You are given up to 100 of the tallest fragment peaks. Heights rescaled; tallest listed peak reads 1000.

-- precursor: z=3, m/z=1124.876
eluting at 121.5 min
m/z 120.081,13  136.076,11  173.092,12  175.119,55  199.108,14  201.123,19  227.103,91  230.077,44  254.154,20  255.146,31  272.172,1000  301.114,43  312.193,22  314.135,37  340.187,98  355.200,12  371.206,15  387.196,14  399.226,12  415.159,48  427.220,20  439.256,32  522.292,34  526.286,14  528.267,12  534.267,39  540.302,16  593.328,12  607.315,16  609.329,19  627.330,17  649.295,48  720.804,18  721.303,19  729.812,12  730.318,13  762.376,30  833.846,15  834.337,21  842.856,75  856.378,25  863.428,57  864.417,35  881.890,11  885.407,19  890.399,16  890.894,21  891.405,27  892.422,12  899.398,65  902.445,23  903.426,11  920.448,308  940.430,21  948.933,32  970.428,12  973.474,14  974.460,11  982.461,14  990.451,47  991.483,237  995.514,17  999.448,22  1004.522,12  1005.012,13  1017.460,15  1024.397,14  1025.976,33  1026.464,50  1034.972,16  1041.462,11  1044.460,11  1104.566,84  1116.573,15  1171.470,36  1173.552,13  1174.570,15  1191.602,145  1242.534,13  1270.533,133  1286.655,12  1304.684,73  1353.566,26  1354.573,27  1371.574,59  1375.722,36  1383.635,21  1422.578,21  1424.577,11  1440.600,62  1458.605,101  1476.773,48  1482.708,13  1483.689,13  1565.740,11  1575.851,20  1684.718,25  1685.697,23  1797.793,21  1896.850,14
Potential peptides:
  NDANPNTHC(cam)FVTSPEIVTALSLAGTLDFDPR - very high, 99%
Formula: C146H226N40O50S
Order not shown by the fragments: N1-D2, P5-C9, P14-E15
Fragment matches: immonium F at 120.08 | TA internal at 173.09 | y1 at 175.12 | PE-CO internal at 199.11 | VT internal at 201.12 | PE internal at 227.10 | b2 at 230.08 | y2-NH3 at 255.15 | y2 at 272.17 | b3 at 301.11 | SPE internal at 314.14 | PEI internal at 340.19 | y3 at 387.20 | b4 at 415.16 | SPEI internal at 427.22 | PEIV internal at 439.26 | y4 at 534.27 | PEIVT internal at 540.30 | y5 at 649.30 | b13-H2O²⁺ at 720.80 | b13-NH3²⁺ at 721.30 | b13²⁺ at 729.81 | b13²⁺ iso1 at 730.32 | y6 at 762.38 | b15-H2O²⁺ at 833.85 | b15-NH3²⁺ at 834.34 | b15²⁺ at 842.86 | y7 at 863.43 | b16-H2O²⁺ at 890.40 | b16-NH3²⁺ at 890.89 | b16²⁺ at 899.40 | y8-H2O at 902.45 | y8-NH3 at 903.43 | y8 at 920.45 | b17²⁺ at 948.93 | y9-H2O at 973.47 | y9-NH3 at 974.46 | b18-H2O²⁺ at 990.45 | y9 at 991.48 | b18²⁺ at 999.45 | b9 at 1024.40 | b19-H2O²⁺ at 1025.98 | b19-NH3²⁺ at 1026.46 | b19²⁺ at 1034.97 | y10 at 1104.57 | b10 at 1171.47 | y11-NH3 at 1174.57 | y11 at 1191.60 | a11 at 1242.53 | b11 at 1270.53 | y12 at 1304.68 | b12-H2O at 1353.57 | b12-H2O iso1 at 1354.57 | b12 at 1371.57 | y13 at 1375.72 | b13-H2O at 1440.60 | b13 at 1458.61 | y14 at 1476.77 | y15 at 1575.85 | b15 at 1684.72 | b16 at 1797.79 | b17 at 1896.85

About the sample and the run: For digestion, trypsin was used. Instrument for these spectra: Q Exactive HF.